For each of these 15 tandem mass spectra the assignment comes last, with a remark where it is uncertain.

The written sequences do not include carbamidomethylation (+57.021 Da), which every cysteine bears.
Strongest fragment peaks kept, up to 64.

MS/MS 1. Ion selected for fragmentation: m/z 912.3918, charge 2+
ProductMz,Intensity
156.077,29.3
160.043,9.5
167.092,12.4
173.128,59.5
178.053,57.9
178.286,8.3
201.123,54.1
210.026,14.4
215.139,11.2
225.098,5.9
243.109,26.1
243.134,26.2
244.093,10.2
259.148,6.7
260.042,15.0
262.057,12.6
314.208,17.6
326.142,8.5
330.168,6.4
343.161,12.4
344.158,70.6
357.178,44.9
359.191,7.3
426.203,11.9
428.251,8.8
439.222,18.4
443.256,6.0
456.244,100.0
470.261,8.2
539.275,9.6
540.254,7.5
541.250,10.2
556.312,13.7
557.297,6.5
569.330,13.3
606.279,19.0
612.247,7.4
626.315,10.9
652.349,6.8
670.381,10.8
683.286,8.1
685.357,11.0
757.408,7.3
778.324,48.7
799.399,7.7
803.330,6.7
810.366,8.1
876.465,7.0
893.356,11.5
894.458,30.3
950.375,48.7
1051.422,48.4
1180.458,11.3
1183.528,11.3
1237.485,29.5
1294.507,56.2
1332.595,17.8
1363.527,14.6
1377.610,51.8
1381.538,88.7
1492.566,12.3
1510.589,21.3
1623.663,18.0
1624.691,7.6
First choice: TVLESGGETGDGDNDT(fo)TK
Confidence in the match: 0.45
Not ruled out: TVLESGGETGDGDNDTT(fo)K (confidence 0.45)
Too few site-determining ions to place the modification firmly.
Fragment assignments under the best match: 606.279 (y5); 778.324 (y7); 893.356 (y8); 950.375 (y9); 1051.422 (y10); 1180.458 (y11); 1237.485 (y12); 1294.507 (y13); 1381.538 (y14); 1510.589 (y15); 1623.663 (y16); 201.123 (b2); 314.208 (b3); 443.256 (b4); 359.191 (y3-H2O); 1363.527 (y14-H2O); 1492.566 (y15-H2O); 803.330 (y16-H2O^2+); 626.315 (b7-H2O); 173.128 (a2); 215.139 (LE-CO internal); 243.134 (LE internal); 244.093 (GGE internal); 330.168 (LES internal)

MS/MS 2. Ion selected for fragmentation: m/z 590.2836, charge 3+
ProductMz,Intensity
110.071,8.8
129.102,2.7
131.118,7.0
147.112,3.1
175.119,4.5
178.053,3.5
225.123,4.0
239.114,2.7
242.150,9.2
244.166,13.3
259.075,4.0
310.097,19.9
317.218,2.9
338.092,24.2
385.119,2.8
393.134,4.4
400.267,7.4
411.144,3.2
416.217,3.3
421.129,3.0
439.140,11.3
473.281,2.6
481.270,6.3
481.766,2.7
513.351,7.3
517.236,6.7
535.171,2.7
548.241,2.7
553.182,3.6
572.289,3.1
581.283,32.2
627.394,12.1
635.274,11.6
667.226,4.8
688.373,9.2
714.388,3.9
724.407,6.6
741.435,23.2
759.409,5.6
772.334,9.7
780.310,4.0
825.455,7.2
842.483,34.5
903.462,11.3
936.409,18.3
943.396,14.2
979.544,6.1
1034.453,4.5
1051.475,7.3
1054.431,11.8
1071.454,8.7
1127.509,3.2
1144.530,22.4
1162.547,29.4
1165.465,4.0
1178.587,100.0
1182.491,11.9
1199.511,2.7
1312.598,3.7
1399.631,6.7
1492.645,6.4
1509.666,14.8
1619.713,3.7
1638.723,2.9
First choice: LQQSLQQGNHSSGS(fo)NR
Confidence in the match: 0.40
Not ruled out: LQQSLQQGNHSS(fo)GSNR (confidence 0.40)
Too few site-determining ions to place the modification firmly.
Fragment assignments under the best match: 175.119 (y1); 548.241 (y5); 635.274 (y6); 772.334 (y7); 943.396 (y9); 1071.454 (y10); 1199.511 (y11); 1312.598 (y12); 1399.631 (y13); 242.150 (b2); 1054.431 (y10-NH3); 1182.491 (y11-NH3); 1509.666 (y14-H2O); 1638.723 (y15-NH3); 225.123 (b2-NH3); 110.071 (imm H)

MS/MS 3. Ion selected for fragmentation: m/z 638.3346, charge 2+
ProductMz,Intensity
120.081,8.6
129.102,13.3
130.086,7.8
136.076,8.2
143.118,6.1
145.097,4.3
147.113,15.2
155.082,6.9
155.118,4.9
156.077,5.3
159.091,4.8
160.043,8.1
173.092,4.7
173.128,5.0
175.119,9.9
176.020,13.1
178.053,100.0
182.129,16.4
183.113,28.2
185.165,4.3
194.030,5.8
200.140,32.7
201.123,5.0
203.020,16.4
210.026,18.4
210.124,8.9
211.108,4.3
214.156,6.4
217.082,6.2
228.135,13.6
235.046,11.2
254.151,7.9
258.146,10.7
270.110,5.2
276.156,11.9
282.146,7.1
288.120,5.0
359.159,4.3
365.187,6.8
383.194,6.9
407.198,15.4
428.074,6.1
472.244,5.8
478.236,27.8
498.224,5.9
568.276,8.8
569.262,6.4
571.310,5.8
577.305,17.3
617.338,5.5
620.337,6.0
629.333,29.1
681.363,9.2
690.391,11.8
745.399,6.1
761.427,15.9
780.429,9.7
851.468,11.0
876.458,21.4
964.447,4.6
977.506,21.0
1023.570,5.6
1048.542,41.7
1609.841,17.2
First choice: QVATDALVAMEK
Confidence in the match: 0.99
Fragment assignments: 147.113 (y1); 276.156 (y2); 407.198 (y3); 478.236 (y4); 577.305 (y5); 690.391 (y6); 761.427 (y7); 876.458 (y8); 977.506 (y9); 1048.542 (y10); 228.135 (b2); 129.102 (y1-H2O); 130.086 (y1-NH3); 258.146 (y2-H2O); 210.124 (b2-H2O); 211.108 (b2-NH3); 282.146 (b3-NH3); 383.194 (b4-NH3); 498.224 (b5-NH3); 568.276 (b6-H2O); 569.262 (b6-NH3); 681.363 (b7-H2O); 780.429 (b8-H2O); 851.468 (b9-H2O); 200.140 (a2); 629.333 (parent-H2O^2+); 145.097 (AT-CO internal); 155.082 (AT-H2O internal); 173.092 (AT internal); 217.082 (TD internal); 270.110 (ATD-H2O internal); 288.120 (ATD internal); 359.159 (ATDA internal)

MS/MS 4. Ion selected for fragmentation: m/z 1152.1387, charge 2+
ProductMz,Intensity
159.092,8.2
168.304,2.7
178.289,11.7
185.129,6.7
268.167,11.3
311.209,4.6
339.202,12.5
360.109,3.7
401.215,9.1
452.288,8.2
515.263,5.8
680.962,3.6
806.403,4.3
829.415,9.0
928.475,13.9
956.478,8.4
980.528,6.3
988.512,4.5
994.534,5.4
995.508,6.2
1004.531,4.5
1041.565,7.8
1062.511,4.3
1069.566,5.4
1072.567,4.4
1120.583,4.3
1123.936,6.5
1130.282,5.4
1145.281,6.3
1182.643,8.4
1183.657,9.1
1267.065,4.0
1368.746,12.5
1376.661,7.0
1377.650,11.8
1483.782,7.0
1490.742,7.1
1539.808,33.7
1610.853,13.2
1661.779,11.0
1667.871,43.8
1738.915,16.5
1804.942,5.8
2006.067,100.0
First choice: IAIPGLAGAGNS(fo)VLLVSNLNPER
Confidence in the match: 0.30
Not ruled out: IAIPGLAGAGNSVLLVS(fo)NLNPER (confidence 0.15)
Too few site-determining ions to place the modification firmly.
Fragment assignments under the best match: 401.215 (y3); 515.263 (y4); 829.415 (y7); 928.475 (y8); 1041.565 (y9); 1368.746 (y12); 1539.808 (y14); 1610.853 (y15); 1667.871 (y16); 1738.915 (y17); 2006.067 (y20); 185.129 (b2); 452.288 (b5); 994.534 (y20-H2O^2+); 268.167 (IPG internal); 339.202 (AIPG internal)

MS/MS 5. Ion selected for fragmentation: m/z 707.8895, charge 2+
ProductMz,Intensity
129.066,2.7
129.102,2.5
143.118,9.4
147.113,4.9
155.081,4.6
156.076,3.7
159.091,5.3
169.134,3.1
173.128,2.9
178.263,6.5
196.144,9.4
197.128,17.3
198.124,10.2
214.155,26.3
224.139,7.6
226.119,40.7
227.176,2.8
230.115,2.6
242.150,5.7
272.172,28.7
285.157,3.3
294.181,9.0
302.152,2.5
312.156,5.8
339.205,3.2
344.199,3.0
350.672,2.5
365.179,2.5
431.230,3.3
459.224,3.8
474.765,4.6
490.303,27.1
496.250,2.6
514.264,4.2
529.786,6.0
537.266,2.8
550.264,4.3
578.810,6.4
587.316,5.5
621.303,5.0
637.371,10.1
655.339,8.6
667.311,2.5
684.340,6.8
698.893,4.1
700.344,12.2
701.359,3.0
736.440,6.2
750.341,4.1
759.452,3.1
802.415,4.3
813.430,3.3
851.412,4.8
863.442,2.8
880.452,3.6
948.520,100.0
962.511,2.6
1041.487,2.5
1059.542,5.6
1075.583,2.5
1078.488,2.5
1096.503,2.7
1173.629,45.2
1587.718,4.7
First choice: QLPQPDVFPVFK
Confidence in the match: 0.99
Fragment assignments: 147.113 (y1); 294.181 (y2); 490.303 (y4); 637.371 (y5); 736.440 (y6); 948.520 (y8); 474.765 (y8^2+); 1173.629 (y10); 587.316 (y10^2+); 242.150 (b2); 339.205 (b3); 129.102 (y1-H2O); 1059.542 (y9-NH3); 529.786 (y9-H2O^2+); 578.810 (y10-NH3^2+); 224.139 (b2-H2O); 214.155 (a2); 169.134 (PV-CO internal); 197.128 (PV internal); 198.124 (PQ-CO internal); 226.119 (PQ internal); 312.156 (PDV internal); 344.199 (VFP internal); 459.224 (PDVF internal); 537.266 (PQPDV internal); 684.340 (PQPDVF internal)

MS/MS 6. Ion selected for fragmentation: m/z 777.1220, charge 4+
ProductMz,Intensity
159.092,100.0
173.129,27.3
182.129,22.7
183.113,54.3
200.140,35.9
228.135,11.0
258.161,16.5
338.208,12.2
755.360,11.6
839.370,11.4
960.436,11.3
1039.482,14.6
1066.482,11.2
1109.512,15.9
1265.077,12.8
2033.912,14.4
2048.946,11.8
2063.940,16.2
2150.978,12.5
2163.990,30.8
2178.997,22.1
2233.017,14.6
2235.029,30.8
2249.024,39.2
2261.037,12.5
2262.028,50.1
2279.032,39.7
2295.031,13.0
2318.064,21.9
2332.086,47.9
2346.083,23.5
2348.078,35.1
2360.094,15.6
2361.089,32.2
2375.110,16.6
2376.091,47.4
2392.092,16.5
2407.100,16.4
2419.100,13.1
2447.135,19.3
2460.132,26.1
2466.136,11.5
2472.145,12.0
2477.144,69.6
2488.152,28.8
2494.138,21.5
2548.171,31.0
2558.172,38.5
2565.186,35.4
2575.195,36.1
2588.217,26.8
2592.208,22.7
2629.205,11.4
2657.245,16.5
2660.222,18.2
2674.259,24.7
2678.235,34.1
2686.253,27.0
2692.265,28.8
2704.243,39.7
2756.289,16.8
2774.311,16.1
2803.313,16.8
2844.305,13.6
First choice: no reliable match

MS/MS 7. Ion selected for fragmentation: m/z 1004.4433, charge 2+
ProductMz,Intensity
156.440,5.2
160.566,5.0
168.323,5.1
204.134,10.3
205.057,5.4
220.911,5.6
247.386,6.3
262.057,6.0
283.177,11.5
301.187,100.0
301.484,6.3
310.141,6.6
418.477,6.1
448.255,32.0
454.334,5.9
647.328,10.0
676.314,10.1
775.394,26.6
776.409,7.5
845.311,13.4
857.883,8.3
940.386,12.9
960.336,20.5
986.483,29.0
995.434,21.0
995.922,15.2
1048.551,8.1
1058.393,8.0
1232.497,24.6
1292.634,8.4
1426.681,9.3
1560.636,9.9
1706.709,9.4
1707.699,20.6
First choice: YEDGNHEDGSKPTEFPGK isolated at M+1
Confidence in the match: 0.90
Fragment assignments: 204.134 (y2); 301.187 (y3); 448.255 (y4); 775.394 (y7); 857.883 (y16^2+); 845.311 (b7); 960.336 (b8); 1232.497 (b11); 1706.709 (b15); 283.177 (y3-H2O); 995.434 (parent-NH3^2+); 1707.699 (b15 isotope)

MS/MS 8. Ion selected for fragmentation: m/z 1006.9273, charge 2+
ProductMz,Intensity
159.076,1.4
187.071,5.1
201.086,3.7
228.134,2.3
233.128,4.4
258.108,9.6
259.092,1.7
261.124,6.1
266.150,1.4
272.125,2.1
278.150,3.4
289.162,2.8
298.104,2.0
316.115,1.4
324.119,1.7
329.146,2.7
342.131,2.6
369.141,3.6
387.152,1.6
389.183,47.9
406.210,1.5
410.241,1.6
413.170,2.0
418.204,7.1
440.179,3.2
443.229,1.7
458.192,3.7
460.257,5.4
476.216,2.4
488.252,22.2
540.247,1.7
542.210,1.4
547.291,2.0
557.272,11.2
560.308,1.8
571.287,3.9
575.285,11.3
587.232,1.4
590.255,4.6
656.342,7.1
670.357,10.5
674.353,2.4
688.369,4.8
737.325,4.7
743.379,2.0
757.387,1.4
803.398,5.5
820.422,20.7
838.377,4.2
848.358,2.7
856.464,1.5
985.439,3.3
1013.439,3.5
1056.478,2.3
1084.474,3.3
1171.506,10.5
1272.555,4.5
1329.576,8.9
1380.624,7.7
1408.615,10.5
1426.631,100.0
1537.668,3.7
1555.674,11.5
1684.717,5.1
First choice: GEAAEEPGTS(fo)AFTFGDENR
Confidence in the match: 0.75
Not ruled out: GEAAEEPGTSAFT(fo)FGDENR (confidence 0.10)
Too few site-determining ions to place the modification firmly.
Fragment assignments under the best match: 289.162 (y2); 418.204 (y3); 590.255 (y5); 737.325 (y6); 838.377 (y7); 985.439 (y8); 1056.478 (y9); 1171.506 (y10); 1272.555 (y11); 1329.576 (y12); 1426.631 (y13); 1555.674 (y14); 1684.717 (y15); 187.071 (b2); 258.108 (b3); 329.146 (b4); 458.192 (b5); 587.232 (b6); 1408.615 (y13-H2O); 1537.668 (y14-H2O); 440.179 (b5-H2O); 159.076 (a2); 201.086 (EA internal); 259.092 (EE internal); 272.125 (EAA internal); 413.170 (EEPG internal)

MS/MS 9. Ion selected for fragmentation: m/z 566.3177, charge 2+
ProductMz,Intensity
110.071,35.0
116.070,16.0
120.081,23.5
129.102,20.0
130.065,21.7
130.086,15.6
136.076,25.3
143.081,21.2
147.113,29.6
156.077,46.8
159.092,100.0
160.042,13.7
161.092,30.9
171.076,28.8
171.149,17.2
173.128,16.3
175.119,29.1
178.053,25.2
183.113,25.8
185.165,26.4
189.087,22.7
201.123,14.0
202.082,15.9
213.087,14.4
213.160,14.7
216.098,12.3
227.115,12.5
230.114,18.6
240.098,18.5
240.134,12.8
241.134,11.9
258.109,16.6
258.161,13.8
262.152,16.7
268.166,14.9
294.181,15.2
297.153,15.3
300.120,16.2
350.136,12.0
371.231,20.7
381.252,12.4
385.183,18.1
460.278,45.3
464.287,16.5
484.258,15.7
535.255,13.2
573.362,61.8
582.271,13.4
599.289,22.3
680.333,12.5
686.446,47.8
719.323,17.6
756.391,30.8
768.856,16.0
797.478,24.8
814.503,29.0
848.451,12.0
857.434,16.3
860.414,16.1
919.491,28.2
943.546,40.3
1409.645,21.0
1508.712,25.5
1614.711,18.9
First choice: STEQILAT(fo)LK
Confidence in the match: 0.85
Fragment assignments: 147.113 (y1); 460.278 (y4); 573.362 (y5); 686.446 (y6); 814.503 (y7); 943.546 (y8); 189.087 (b2); 129.102 (y1-H2O); 130.086 (y1-NH3); 371.231 (y3-H2O); 797.478 (y7-NH3); 171.076 (b2-H2O); 300.120 (b3-H2O); 161.092 (a2)

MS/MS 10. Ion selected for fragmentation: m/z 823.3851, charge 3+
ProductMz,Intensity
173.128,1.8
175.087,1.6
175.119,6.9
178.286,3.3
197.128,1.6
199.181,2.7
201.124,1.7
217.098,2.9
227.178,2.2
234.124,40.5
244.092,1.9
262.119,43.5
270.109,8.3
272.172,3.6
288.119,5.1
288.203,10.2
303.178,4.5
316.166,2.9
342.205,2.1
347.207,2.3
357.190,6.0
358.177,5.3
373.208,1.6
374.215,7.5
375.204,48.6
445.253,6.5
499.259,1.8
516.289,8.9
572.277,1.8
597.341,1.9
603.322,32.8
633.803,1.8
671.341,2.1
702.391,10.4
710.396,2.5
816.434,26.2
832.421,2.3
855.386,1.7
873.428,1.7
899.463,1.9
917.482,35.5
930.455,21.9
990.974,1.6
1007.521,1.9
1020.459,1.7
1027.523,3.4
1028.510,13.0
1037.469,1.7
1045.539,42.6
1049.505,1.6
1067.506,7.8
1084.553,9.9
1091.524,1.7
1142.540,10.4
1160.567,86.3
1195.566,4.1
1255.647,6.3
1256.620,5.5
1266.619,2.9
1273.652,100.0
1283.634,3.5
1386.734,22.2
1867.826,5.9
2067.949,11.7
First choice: ASEISIDDEELAQHPAT(fo)TEDIR
Confidence in the match: 0.20
Not ruled out: ASEISIDDEELAQHPATT(fo)EDIR (confidence 0.20)
Too few site-determining ions to place the modification firmly.
Fragment assignments under the best match: 175.119 (y1); 288.203 (y2); 930.455 (y8); 1067.506 (y9); 1195.566 (y10); 1266.619 (y11); 633.803 (y11^2+); 1867.826 (y16); 990.974 (y17^2+); 2067.949 (y18); 288.119 (b3); 1049.505 (y9-H2O); 270.109 (b3-H2O)

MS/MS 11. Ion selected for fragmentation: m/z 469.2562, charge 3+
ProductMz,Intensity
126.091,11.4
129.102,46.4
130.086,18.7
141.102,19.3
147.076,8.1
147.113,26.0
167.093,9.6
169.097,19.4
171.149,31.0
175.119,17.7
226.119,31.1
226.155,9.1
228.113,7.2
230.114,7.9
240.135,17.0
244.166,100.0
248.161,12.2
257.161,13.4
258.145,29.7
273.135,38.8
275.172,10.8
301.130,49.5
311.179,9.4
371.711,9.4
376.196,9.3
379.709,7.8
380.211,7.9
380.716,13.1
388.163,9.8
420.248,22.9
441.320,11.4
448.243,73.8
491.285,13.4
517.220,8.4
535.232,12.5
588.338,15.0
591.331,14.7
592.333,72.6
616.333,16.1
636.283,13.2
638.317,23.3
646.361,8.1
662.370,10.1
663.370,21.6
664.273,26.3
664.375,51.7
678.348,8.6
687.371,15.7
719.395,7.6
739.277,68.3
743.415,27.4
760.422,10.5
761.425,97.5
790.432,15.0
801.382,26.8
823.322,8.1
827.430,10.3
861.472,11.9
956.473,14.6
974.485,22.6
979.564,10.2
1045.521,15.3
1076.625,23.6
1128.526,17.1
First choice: RPGHPAAASEALTK
Confidence in the match: 0.99
Fragment assignments: 147.113 (y1); 248.161 (y2); 719.395 (y7); 790.432 (y8); 861.472 (y9); 311.179 (b3); 448.243 (b4); 616.333 (b6); 687.371 (b7); 379.709 (b8^2+); 974.485 (b10); 1045.521 (b11); 129.102 (y1-H2O); 130.086 (y1-NH3); 827.430 (b9-H2O); 956.473 (b10-H2O); 420.248 (a4); 588.338 (a6)

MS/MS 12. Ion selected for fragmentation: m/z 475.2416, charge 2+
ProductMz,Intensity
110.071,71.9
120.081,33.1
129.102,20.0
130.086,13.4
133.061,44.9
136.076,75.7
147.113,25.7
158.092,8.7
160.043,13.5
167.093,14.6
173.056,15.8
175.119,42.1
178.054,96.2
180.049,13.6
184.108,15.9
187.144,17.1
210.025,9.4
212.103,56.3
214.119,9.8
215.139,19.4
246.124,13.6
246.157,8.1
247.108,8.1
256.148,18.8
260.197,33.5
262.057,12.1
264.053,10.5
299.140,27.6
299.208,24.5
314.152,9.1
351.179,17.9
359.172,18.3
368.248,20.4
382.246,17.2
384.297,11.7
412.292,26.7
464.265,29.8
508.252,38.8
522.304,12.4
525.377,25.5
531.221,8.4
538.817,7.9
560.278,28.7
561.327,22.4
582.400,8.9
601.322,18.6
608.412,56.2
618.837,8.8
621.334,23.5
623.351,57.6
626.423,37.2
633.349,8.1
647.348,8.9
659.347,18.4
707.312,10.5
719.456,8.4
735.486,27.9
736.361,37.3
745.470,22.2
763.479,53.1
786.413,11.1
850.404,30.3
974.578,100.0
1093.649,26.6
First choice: VNDFDLAR
Confidence in the match: 0.85
Not ruled out: YYTALYR (confidence 0.10)
The evidence is split between these peptides.
Fragment assignments under the best match: 175.119 (y1); 246.157 (y2); 621.334 (y5); 736.361 (y6); 850.404 (y7); 214.119 (b2); 158.092 (y1-NH3); 120.081 (imm F)

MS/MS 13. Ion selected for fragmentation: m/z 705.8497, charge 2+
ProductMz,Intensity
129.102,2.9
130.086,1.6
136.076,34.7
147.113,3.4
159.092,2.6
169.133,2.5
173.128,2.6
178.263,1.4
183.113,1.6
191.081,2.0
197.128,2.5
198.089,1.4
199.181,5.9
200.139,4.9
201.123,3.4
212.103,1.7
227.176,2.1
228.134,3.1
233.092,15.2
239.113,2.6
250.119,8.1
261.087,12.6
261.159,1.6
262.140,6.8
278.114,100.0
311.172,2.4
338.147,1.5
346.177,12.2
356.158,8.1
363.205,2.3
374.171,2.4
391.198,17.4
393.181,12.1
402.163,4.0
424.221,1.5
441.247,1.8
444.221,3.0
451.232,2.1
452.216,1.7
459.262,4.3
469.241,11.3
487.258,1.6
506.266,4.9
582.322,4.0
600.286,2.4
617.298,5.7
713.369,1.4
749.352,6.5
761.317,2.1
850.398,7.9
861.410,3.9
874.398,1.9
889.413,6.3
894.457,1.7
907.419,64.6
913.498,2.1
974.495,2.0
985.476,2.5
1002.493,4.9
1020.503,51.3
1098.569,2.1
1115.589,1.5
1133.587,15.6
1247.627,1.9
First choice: YNILGTNT(fo)IMDK
Confidence in the match: 0.90
Fragment assignments: 147.113 (y1); 262.140 (y2); 393.181 (y3); 506.266 (y4); 749.352 (y6); 850.398 (y7); 907.419 (y8); 1020.503 (y9); 1133.587 (y10); 1247.627 (y11); 278.114 (b2); 391.198 (b3); 129.102 (y1-H2O); 130.086 (y1-NH3); 617.298 (y5-H2O); 889.413 (y8-H2O); 1002.493 (y9-H2O); 261.087 (b2-NH3); 374.171 (b3-NH3); 487.258 (b4-NH3); 250.119 (a2); 363.205 (a3); 199.181 (IL-CO internal); 200.139 (NI-CO internal); 227.176 (IL internal); 228.134 (NI internal); 402.163 (GTNT(fo) internal); 136.076 (imm Y)

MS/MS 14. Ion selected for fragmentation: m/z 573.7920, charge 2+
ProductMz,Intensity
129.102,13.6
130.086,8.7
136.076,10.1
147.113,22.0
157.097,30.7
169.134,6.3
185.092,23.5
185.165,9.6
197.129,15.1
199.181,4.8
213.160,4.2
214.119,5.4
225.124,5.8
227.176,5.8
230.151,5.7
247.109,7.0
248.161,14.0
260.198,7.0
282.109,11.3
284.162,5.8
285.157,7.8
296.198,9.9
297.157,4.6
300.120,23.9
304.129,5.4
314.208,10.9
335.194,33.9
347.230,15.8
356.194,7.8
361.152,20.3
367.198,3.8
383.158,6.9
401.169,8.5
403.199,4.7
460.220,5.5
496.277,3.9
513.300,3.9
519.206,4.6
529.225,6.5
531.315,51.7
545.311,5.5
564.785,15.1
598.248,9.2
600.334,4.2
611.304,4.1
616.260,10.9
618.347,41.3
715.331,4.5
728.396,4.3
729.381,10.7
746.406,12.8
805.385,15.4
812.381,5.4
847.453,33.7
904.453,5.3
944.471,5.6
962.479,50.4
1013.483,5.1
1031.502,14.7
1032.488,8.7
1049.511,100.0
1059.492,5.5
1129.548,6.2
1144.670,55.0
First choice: PSDTQSPVSTK
Confidence in the match: 0.90
Fragment assignments: 147.113 (y1); 248.161 (y2); 335.194 (y3); 531.315 (y5); 618.347 (y6); 746.406 (y7); 847.453 (y8); 962.479 (y9); 1049.511 (y10); 185.092 (b2); 300.120 (b3); 401.169 (b4); 529.225 (b5); 616.260 (b6); 812.381 (b8); 129.102 (y1-H2O); 130.086 (y1-NH3); 230.151 (y2-H2O); 513.300 (y5-H2O); 600.334 (y6-H2O); 728.396 (y7-H2O); 729.381 (y7-NH3); 944.471 (y9-H2O); 1031.502 (y10-H2O); 1032.488 (y10-NH3); 282.109 (b3-H2O); 383.158 (b4-H2O); 598.248 (b6-H2O); 157.097 (a2); 564.785 (parent-H2O^2+); 169.134 (PV-CO internal); 197.129 (PV internal); 284.162 (SPV internal)

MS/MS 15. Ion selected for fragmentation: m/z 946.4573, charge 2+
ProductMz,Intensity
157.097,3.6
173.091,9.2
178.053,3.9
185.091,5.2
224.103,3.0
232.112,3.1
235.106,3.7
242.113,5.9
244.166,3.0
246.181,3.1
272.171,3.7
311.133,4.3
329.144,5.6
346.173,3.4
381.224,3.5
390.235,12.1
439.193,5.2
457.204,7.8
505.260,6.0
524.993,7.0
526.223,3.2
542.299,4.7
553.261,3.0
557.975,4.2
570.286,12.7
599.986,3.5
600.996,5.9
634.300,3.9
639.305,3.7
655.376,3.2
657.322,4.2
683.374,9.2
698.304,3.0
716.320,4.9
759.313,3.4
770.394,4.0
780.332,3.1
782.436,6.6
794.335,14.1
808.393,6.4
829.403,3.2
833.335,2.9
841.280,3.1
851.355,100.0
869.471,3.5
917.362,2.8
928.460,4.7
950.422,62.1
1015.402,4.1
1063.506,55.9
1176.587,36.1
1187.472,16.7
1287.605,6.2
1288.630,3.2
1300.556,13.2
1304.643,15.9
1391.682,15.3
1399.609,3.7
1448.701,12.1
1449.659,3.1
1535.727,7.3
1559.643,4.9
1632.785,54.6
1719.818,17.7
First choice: TASPSGSQLLVGCEDGSVK
Confidence in the match: 0.99
Fragment assignments: 246.181 (y2); 390.235 (y4); 505.260 (y5); 634.300 (y6); 794.335 (y7); 851.355 (y8); 950.422 (y9); 1063.506 (y10); 1176.587 (y11); 1304.643 (y12); 1391.682 (y13); 1448.701 (y14); 1535.727 (y15); 1632.785 (y16); 1719.818 (y17); 173.091 (b2); 716.320 (b8); 829.403 (b9); 833.335 (y8-H2O); 242.113 (b3-H2O); 698.304 (b8-H2O); 157.097 (VG internal); 185.091 (SP internal); 329.144 (SPSG internal); 457.204 (PSGSQ internal); 570.286 (PSGSQL internal)

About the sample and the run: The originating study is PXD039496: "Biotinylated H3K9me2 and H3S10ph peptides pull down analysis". The origin of the sample is Mus musculus. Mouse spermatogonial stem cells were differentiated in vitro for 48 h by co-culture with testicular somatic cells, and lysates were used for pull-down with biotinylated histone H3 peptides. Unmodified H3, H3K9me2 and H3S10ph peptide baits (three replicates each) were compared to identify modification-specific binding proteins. The protease here was trypsin. Data acquired on Orbitrap Fusion Lumos. Fragment m/z values are singly charged equivalents where a charge could be assigned, and as recorded otherwise.